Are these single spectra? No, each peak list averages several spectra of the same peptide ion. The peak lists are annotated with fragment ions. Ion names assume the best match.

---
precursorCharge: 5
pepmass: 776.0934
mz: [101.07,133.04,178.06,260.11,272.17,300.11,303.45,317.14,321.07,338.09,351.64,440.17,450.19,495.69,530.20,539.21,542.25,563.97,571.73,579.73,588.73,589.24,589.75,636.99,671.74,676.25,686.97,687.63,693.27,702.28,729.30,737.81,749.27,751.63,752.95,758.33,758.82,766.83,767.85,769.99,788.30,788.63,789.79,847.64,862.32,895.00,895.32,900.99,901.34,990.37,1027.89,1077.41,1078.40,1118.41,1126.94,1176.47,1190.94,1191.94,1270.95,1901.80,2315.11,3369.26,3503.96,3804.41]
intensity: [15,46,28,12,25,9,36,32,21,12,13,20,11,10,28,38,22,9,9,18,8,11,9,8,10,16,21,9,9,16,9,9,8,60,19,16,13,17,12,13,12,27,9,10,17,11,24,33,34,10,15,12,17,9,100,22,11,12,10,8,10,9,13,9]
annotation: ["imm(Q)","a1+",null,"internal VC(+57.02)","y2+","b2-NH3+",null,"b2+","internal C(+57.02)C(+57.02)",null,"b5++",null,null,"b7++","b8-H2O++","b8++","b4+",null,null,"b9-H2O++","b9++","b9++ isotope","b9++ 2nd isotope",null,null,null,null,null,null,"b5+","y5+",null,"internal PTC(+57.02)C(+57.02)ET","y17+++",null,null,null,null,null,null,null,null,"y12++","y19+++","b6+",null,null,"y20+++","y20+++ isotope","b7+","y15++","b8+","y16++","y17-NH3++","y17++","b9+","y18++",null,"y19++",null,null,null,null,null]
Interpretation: C(+57.02)RPQC(+57.02)C(+57.02)QSVC(+57.02)C(+57.02)QPTC(+57.02)C(+57.02)RPTC(+57.02)C(+57.02)ETTC(+57.02)C(+57.02)HPR 99%
Mods: carbamidomethylation on C1, carbamidomethylation on C5, carbamidomethylation on C6, carbamidomethylation on C10, carbamidomethylation on C11, carbamidomethylation on C15, carbamidomethylation on C16, carbamidomethylation on C20, carbamidomethylation on C21, carbamidomethylation on C25 and carbamidomethylation on C26; Matched intensity: 62%; Residues the ladder does not order: C1-R2, P3-Q4, C15-R17, P18-T24, C25-H27, P28-R29

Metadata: In terms of species, the sample is from Escherichia coli. Fragmented by HCD.